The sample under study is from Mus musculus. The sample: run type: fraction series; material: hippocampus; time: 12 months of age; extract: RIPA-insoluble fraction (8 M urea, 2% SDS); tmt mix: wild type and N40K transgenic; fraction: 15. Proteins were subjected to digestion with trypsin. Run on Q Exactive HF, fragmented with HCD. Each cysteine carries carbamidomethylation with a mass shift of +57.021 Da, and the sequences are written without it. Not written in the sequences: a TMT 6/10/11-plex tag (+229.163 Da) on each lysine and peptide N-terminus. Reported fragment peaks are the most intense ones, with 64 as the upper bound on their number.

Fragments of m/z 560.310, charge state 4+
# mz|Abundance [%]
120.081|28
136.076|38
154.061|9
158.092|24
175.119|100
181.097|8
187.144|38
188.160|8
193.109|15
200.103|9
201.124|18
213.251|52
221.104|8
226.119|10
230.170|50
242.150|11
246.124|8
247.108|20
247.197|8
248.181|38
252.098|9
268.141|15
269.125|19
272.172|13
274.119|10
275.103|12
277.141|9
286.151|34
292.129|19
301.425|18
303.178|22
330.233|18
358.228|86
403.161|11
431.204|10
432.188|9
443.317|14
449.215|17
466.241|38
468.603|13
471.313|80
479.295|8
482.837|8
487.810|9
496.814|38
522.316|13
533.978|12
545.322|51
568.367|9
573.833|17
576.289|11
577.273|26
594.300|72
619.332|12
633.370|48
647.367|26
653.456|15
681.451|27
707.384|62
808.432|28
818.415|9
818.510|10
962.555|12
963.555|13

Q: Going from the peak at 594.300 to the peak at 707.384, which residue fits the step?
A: A residue mass of 113.084, that of leucine or isoleucine (L/I), matches the observed gap of 113.084.

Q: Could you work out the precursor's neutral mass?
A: Taking the proton mass 1.00728 off the m/z and then multiplying by 4 gives 2237.211 Da.

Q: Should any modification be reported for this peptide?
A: No, none to report.

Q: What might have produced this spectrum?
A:
1) QLPLHRDGFHTLQYQR [0.99]

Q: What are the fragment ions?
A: imm. F at 120.081, imm. Y at 136.076, y1-NH3 at 158.092, y1 at 175.119, tag ion at 230.170, internal LQ at 242.150, y2-NH3 at 286.151, internal QY at 292.129, y2 at 303.178, a1 at 330.233, b1 at 358.228, a2 at 443.317, y3-NH3 at 449.215, y3 at 466.241, b2 at 471.313, b6-NH3²⁺ at 479.295, b6²⁺ at 487.810, b7²⁺ at 545.322, b3 at 568.367, b8²⁺ at 573.833, y4-H2O at 576.289, y4-NH3 at 577.273, y4 at 594.300, internal PLHRD at 619.332, b9²⁺ at 647.367, a4 at 653.456, b4 at 681.451, y5 at 707.384, y6 at 808.432, b5 at 818.510

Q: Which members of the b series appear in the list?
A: b1, b2, b3, b4, b5, b6, b7, b8 and b9.

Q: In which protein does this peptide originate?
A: Disks large-associated protein 2 (Dlgap2, Q8BJ42), residues 202 to 217.

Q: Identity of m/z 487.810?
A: The ion at m/z 487.810 is b6²⁺, corresponding to the first 6 residues (QLPLHR), charge 2+.